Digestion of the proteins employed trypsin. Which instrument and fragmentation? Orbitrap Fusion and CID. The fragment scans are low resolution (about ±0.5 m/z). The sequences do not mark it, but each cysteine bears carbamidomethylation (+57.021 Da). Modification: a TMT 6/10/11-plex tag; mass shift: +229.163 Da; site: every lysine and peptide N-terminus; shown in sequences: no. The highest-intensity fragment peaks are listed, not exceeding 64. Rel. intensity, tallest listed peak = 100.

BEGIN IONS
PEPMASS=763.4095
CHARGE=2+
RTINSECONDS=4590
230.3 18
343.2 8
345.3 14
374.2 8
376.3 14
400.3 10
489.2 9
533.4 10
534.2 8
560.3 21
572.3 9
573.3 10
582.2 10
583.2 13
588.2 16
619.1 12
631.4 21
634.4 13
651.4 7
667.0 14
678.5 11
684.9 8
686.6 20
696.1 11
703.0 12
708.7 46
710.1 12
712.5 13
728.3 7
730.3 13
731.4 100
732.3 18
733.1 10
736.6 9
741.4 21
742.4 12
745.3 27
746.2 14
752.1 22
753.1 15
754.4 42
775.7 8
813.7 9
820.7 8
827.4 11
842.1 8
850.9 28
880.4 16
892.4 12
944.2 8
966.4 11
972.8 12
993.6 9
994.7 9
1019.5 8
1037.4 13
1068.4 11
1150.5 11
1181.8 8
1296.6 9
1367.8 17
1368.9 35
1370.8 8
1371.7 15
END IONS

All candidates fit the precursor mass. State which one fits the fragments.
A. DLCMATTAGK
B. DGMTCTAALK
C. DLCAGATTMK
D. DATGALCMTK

Answer B: DGMTCTAALK.

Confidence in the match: 0.99
Marked peaks: b1 at 345.3, a2 at 374.2, y1 at 376.3, y2 at 489.2, b3 at 533.4, y3 at 560.3, y4 at 631.4, b4 at 634.4, precursor-18(2+) at 754.4, y6 at 892.4, b7 at 966.4, y7 at 993.6, b8-18 at 1019.5, b8 at 1037.4, b9 at 1150.5, y9 at 1181.8